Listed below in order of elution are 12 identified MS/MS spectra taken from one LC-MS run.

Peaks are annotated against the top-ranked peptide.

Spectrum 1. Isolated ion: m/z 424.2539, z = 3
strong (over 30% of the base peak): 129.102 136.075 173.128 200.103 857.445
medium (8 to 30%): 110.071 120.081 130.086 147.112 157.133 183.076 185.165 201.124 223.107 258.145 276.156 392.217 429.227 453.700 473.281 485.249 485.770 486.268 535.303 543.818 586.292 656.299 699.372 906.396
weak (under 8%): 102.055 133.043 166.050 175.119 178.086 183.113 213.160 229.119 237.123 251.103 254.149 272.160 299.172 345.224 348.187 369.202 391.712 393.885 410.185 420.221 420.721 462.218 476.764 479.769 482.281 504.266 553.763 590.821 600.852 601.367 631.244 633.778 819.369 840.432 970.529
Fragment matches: 102.055 is immonium E, 157.133 is a2, 175.119 is y1, 345.224 is y3, 473.281 is y4, 479.769 is y8++, 535.303 is y9-NH3++, 543.818 is y9++
Possible peptides:
#1 ALKDIEKQGLR (confidence 90%)
PTMs: none
Theoretical neutral mass: 1269.7405 Da
Residues the ladder does not order: A1-L2, D4-K7, G9-L10
Likely co-fragmented peptide: AQVLGTITHNSK (3+), giving 147.112 is y1, 200.103 is b2, 299.172 is b3, 348.187 is y3, 485.249 is y4, 586.292 is y5, 699.372 is y6, 857.445 is y8, 970.529 is y9

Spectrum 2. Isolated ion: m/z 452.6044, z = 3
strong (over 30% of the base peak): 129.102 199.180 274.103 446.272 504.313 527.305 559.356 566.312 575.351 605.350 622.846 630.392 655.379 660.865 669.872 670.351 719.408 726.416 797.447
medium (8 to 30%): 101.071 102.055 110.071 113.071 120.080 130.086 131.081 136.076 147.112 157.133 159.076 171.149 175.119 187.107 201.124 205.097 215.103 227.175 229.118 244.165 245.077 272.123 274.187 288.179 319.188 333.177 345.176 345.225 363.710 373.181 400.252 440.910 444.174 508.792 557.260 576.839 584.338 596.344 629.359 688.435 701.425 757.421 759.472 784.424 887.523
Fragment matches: 175.119 is y1, 274.187 is y2, 319.188 is b7-H2O++, 345.225 is y3, 363.710 is b8++, 400.252 is b4, 446.272 is y4, 559.356 is y5, 584.338 is b6, 605.350 is y13-H2O++, 630.392 is y6, 655.379 is b7, 701.425 is y7, 726.416 is b8, 797.447 is b9
Possible peptides:
#1 KAVTPSAAAITAVR (confidence 99%)
PTMs: none
Theoretical neutral mass: 1354.7932 Da
Residues the ladder does not order: K1-T4, P5-S6
Likely co-fragmented peptide: ILDEQAIAGATKK (3+), giving 147.112 is y1, 227.175 is b2, 504.313 is y5, 575.351 is y6, 688.435 is y7, 759.472 is y8, 887.523 is y9

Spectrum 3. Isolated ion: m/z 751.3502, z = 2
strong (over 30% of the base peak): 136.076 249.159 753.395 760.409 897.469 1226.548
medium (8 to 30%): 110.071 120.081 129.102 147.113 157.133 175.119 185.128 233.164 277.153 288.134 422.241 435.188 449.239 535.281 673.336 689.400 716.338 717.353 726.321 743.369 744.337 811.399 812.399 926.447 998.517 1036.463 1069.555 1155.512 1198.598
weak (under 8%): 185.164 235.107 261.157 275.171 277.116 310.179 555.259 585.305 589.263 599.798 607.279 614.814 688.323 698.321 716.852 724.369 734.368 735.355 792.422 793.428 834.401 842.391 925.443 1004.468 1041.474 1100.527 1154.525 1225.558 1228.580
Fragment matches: 120.081 is immonium F, 129.102 is y1-H2O, 136.076 is immonium Y, 147.113 is y1, 249.159 is a2, 275.171 is y2, 277.153 is b2, 422.241 is y3, 585.305 is y4, 811.399 is y6, 925.443 is y7, 1154.525 is y9, 1225.558 is y10
Possible peptides:
#1 LYANDNPEYFQK (confidence 99%)
PTMs: none
Theoretical neutral mass: 1500.6885 Da
Residues the ladder does not order: L1-Y2, N4-D5, P7-E8

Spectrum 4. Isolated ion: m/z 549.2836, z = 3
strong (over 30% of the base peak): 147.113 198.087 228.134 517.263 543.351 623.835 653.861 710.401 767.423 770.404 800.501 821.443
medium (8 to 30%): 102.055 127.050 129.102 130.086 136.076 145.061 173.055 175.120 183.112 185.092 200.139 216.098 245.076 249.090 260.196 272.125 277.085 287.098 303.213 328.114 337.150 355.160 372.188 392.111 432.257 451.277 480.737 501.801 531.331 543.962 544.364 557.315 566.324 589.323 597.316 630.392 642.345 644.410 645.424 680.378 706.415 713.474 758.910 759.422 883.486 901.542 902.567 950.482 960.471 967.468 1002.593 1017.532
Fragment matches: 102.055 is immonium E, 145.061 is a2, 173.055 is b2, 175.120 is y1, 200.139 is y3-NH3++, 272.125 is int. GVD, 287.098 is b3, 303.213 is y2, 451.277 is y8++, 501.801 is y9++, 557.315 is y10-H2O++, 566.324 is y10++, 623.835 is y11++, 644.410 is y5, 680.378 is y12++, 800.501 is y7, 901.542 is y8, 1002.593 is y9
Possible peptides:
#1 GDNIDETTGVDIIKR (confidence 99%)
PTMs: none
Theoretical neutral mass: 1644.8319 Da
Protein's organism: Bacteroides intestinalis
Residues the ladder does not order: G1-D2, G9-V10, D11-I13
Likely co-fragmented peptide: M[+15.9949]EDYPSVLK (2+), giving 147.113 is y1, 260.196 is y2, 277.085 is b2, 392.111 is b3, 543.351 is y5, 706.415 is y6, 821.443 is y7, 950.482 is y8

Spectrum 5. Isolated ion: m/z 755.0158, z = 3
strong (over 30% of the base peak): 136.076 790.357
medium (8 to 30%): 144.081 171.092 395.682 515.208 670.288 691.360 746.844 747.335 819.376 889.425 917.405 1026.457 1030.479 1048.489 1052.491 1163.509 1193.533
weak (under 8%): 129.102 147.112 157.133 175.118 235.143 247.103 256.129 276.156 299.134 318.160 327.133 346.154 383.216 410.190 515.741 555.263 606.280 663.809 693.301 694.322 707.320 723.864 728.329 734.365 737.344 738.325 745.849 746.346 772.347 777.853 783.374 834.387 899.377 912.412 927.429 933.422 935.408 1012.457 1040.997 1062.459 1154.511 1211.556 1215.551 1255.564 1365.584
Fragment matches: 129.102 is y1-H2O, 136.076 is immonium Y, 147.112 is y1, 256.129 is int. PGT, 276.156 is y2, 327.133 is int. YY, 395.682 is y8++, 515.208 is int. PGTSGD, 693.301 is y7, 747.335 is b10, 772.347 is y8-H2O, 790.357 is y8, 889.425 is y9, 917.405 is b12-H2O, 935.408 is b12, 1030.479 is b13-H2O, 1048.489 is b13, 1052.491 is y10, 1193.533 is b14-H2O, 1211.556 is b14, 1215.551 is y11
Possible peptides:
#1 GASGSAGTSASTIYYVPGTSGDEK (confidence 90%)
PTMs: none
Theoretical neutral mass: 2262.0288 Da
Residues the ladder does not order: G1-A10, S11-T12, G18-D22

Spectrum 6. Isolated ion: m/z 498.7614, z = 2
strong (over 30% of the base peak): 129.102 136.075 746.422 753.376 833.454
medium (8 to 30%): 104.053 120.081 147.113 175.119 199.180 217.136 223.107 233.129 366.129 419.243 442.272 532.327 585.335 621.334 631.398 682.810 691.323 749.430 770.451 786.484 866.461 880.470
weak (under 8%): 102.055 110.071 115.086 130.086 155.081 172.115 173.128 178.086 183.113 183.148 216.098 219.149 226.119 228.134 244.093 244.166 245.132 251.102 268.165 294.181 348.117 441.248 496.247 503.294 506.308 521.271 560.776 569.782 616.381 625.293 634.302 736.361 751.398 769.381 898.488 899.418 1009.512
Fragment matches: 104.053 is immonium M, 136.075 is immonium Y, 175.119 is y1, 223.107 is a2, 251.102 is b2, 348.117 is b3-H2O, 366.129 is b3, 419.243 is y3, 532.327 is y4, 631.398 is y5, 746.422 is y6, 833.454 is y7
Possible peptides:
#1 YSDVLLMR (confidence 99%)
PTMs: none
Theoretical neutral mass: 995.5110 Da
Residues the ladder does not order: L6-M7
Likely co-fragmented peptide: INEEEMKDAFLR (3+), giving 228.134 is b2, 506.308 is y4, 621.334 is y5, 749.430 is y6, 880.470 is y7, 1009.512 is y8

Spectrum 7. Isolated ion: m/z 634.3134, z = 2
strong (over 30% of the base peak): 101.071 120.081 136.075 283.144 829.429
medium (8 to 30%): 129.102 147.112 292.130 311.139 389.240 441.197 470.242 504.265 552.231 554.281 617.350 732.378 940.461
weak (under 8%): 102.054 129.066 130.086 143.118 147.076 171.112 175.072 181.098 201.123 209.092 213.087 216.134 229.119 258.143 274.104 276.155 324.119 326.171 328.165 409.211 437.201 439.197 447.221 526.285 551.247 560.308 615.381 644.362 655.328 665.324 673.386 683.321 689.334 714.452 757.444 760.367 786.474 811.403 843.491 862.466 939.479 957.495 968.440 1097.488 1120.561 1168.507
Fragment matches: 101.071 is immonium Q, 102.054 is immonium E, 120.081 is immonium F, 129.102 is y1-H2O, 130.086 is y1-NH3, 136.075 is immonium Y, 147.112 is y1, 201.123 is int. DI-CO, 213.087 is int. PD, 229.119 is int. DI, 258.143 is y2-H2O, 276.155 is y2, 283.144 is a2, 292.130 is int. YQ, 311.139 is b2, 326.171 is int. PDI, 389.240 is y3, 439.197 is b3, 441.197 is int. PDID, 470.242 is y8-H2O++, 504.265 is y4, 554.281 is int. PDIDI, 617.350 is y5, 683.321 is int. PDIDIE, 732.378 is y6, 829.429 is y7, 939.479 is y8-H2O, 940.461 is y8-NH3, 957.495 is y8, 1120.561 is y9
Possible peptides:
#1 FYQPDIDIEK (confidence 99%)
PTMs: none
Theoretical neutral mass: 1266.6132 Da
Residues the ladder does not order: none

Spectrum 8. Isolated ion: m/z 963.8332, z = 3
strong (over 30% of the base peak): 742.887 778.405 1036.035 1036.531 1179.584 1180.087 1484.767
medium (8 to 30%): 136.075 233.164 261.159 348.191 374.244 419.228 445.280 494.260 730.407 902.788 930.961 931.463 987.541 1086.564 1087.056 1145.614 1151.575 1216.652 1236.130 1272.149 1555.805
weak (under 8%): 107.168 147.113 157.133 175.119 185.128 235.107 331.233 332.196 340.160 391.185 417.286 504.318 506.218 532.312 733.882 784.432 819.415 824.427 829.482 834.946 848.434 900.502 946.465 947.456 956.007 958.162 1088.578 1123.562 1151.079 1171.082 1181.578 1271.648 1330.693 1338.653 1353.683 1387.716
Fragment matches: 136.075 is immonium Y, 157.133 is a2, 175.119 is y1, 185.128 is b2, 348.191 is b3, 419.228 is b4, 504.318 is a5, 506.218 is y4, 532.312 is b5, 819.415 is b8, 930.961 is y16++, 931.463 is y16++ isotope, 958.162 is prec-NH3+++, 1036.035 is y18++, 1036.531 is y18++ isotope, 1086.564 is y19++, 1151.079 is y20++, 1151.575 is y20++ isotope, 1171.082 is y21-NH3++, 1179.584 is y21++, 1180.087 is y21++ isotope, 1236.130 is y22++, 1271.648 is y23++, 1272.149 is y23++ isotope
Possible peptides:
#1 ALYALGETPLPHSIINRPVEPDDSER (confidence 90%)
PTMs: none
Theoretical neutral mass: 2888.4668 Da
Protein's organism: Bacteroides intestinalis
Residues the ladder does not order: A1-L2, P9-L10, P11-D22, D23-E25

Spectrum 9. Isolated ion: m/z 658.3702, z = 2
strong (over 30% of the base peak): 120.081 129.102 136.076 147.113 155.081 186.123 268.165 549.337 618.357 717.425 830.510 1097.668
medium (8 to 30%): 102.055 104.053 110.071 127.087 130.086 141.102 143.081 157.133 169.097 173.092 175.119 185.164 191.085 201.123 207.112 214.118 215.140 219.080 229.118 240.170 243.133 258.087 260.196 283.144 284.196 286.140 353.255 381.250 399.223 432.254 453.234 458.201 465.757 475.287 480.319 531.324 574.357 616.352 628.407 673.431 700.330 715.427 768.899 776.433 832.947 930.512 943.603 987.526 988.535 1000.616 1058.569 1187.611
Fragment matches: 104.053 is immonium M, 175.119 is y1, 191.085 is a2, 219.080 is b2, 268.165 is int. PGI, 284.196 is int. GIL, 381.250 is int. PGIL, 432.254 is y4, 480.319 is int. PGILV, 531.324 is y5, 549.337 is y11++, 618.357 is y6, 717.425 is y7, 830.510 is y8, 1000.616 is y10, 1097.668 is y11
Possible peptides:
#1 SMPGILVSVSAVR (confidence 99%)
PTMs: none
Theoretical neutral mass: 1314.7330 Da
Protein's organism: Bacteroides intestinalis
Residues the ladder does not order: S1-M2, G4-I5, S10-V12
Likely co-fragmented peptide: NVPC[+57.0215]TVIEAGPC[+57.0215]VVTQVK (3+), giving 147.113 is y1, 214.118 is b2, 475.287 is y4, 574.357 is y5, 930.512 is y8, 987.526 is y9, 1058.569 is y10, 1187.611 is y11

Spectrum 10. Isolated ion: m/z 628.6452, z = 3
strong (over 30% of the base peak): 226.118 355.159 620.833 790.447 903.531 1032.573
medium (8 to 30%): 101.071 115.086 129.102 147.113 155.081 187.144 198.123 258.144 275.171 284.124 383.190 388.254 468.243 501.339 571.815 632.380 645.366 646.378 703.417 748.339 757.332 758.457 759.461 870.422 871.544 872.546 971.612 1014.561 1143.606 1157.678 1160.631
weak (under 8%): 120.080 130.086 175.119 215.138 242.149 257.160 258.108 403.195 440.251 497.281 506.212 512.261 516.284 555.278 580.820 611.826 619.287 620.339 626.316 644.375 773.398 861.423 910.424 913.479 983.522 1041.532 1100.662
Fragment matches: 101.071 is immonium Q, 175.119 is y1, 506.212 is y4, 748.339 is y6, 861.423 is y7, 910.424 is b8
Possible peptides:
#1 NPQEALEQIIELGC[+57.0215]NR (confidence 90%)
PTMs: carbamidomethylation on C14
Theoretical neutral mass: 1882.9207 Da
Protein's organism: Bacteroides intestinalis
Residues the ladder does not order: N1-Q8, E11-L12, G13-N15

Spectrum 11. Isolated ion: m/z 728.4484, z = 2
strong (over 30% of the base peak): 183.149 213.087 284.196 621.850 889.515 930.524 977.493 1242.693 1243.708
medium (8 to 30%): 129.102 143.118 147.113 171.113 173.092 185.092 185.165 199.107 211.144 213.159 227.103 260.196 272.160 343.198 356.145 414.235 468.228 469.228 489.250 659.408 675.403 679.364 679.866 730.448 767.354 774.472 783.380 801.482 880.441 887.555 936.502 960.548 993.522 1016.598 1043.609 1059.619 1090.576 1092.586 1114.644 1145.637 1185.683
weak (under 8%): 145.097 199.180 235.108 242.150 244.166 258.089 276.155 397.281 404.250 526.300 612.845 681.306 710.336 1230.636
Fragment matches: 129.102 is y1-H2O, 147.113 is y1, 185.165 is a2, 213.159 is b2, 284.196 is b3, 397.281 is b4, 889.515 is y8, 960.548 is y9, 1059.619 is y10
Possible peptides:
#1 IVAIVAPSILGQFK (confidence 90%)
PTMs: none
Theoretical neutral mass: 1454.8861 Da
Residues the ladder does not order: I1-V2, P7-F13
Likely co-fragmented peptide: TAVAAIEAAGGSVVKL (2+), giving 173.092 is b2, 260.196 is y2, 272.160 is b3, 343.198 is b4, 414.235 is b5, 659.408 is y7, 730.448 is y8, 801.482 is y9, 930.524 is y10, 1043.609 is y11, 1114.644 is y12, 1185.683 is y13

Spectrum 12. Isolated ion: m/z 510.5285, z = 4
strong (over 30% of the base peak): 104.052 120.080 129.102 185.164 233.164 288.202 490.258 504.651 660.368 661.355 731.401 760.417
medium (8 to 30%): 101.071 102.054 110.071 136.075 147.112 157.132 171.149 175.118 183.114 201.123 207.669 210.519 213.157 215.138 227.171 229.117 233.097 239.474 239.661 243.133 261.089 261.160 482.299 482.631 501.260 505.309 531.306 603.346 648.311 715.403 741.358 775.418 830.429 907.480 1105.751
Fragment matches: 101.071 is immonium Q, 102.054 is immonium E, 104.052 is immonium M, 110.071 is immonium H, 175.118 is y1, 233.097 is a2, 261.089 is b2, 288.202 is y2, 490.258 is y4, 603.346 is y5, 660.368 is y6, 715.403 is y13++, 731.401 is y7, 775.418 is b14++
Possible peptides:
#1 MEIVHTIKDLQAGLSDLR (confidence 90%)
PTMs: none
Theoretical neutral mass: 2038.0881 Da
Protein's organism: Bacteroides intestinalis
Residues the ladder does not order: M1-E2, I3-H5, T6-Q11, S15-D16

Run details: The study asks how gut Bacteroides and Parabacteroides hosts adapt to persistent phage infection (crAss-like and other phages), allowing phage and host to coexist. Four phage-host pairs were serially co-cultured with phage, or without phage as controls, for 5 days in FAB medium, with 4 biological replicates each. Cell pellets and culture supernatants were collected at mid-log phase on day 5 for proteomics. Peptides were produced with trypsin as the protease. Which instrument and fragmentation? Orbitrap Exploris 480 and HCD.